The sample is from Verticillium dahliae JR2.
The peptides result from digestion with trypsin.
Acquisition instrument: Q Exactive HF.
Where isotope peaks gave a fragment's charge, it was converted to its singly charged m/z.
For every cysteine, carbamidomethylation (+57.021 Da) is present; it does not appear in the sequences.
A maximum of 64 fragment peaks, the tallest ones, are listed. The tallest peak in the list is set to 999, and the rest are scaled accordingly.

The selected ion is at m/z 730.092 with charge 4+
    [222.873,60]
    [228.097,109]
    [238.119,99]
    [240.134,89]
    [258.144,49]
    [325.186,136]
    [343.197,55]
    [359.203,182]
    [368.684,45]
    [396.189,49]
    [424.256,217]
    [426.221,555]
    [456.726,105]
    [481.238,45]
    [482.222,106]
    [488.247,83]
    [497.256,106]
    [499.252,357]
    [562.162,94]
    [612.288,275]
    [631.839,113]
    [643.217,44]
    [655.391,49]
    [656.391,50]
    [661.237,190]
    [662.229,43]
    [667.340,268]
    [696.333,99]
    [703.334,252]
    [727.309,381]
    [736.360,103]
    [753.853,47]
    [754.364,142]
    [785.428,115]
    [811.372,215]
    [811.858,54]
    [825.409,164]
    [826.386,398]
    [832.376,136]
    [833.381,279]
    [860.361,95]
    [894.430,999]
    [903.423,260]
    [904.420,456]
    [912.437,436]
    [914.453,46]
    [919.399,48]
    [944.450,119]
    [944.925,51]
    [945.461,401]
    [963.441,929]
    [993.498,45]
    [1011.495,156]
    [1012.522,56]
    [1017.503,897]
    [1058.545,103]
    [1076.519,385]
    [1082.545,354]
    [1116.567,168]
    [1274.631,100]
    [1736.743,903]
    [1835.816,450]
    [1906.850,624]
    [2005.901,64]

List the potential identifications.
#1 KDSPAPASASVAVDDDTDVIHVDADHNR - high, 99%

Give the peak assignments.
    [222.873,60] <?>
    [228.097,109] <?>
    [238.119,99] <?>
    [240.134,89] <internal APA>
    [258.144,49] <internal ASV>
    [325.186,136] <?>
    [343.197,55] <?>
    [359.203,182] <?>
    [368.684,45] <b8-H2O(2+)>
    [396.189,49] <?>
    [424.256,217] <?>
    [426.221,555] <y3>
    [456.726,105] <b10(2+)>
    [481.238,45] <b5-H2O>
    [482.222,106] <y8(2+)>
    [488.247,83] <?>
    [497.256,106] <b11-H2O(2+)>
    [499.252,357] <b5>
    [562.162,94] <?>
    [612.288,275] <y5>
    [631.839,113] <?>
    [643.217,44] <?>
    [655.391,49] <?>
    [656.391,50] <?>
    [661.237,190] <?>
    [662.229,43] <?>
    [667.340,268] <b7>
    [696.333,99] <y12(2+)>
    [703.334,252] <?>
    [727.309,381] <y6>
    [736.360,103] <b8-H2O>
    [753.853,47] <y13(2+)>
    [754.364,142] <b8>
    [785.428,115] <?>
    [811.372,215] <y14(2+)>
    [811.858,54] <?>
    [825.409,164] <b9>
    [826.386,398] <y7>
    [832.376,136] <?>
    [833.381,279] <?>
    [860.361,95] <y15-NH3(2+)>
    [894.430,999] <b10-H2O>
    [903.423,260] <?>
    [904.420,456] <?>
    [912.437,436] <b10>
    [914.453,46] <?>
    [919.399,48] <?>
    [944.450,119] <?>
    [944.925,51] <y17-H2O(2+)>
    [945.461,401] <?>
    [963.441,929] <y8>
    [993.498,45] <b11-H2O>
    [1011.495,156] <b11>
    [1012.522,56] <?>
    [1017.503,897] <?>
    [1058.545,103] <?>
    [1076.519,385] <y9>
    [1082.545,354] <b12>
    [1116.567,168] <?>
    [1274.631,100] <?>
    [1736.743,903] <y15>
    [1835.816,450] <y16>
    [1906.850,624] <y17>
    [2005.901,64] <y18>

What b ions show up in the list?
b5, b7, b8, b9, b10, b11 and b12.

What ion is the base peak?
The peak at m/z 894.430 is b10-H2O: the first 10 residues (KDSPAPASAS), charge 1+ after loss of water.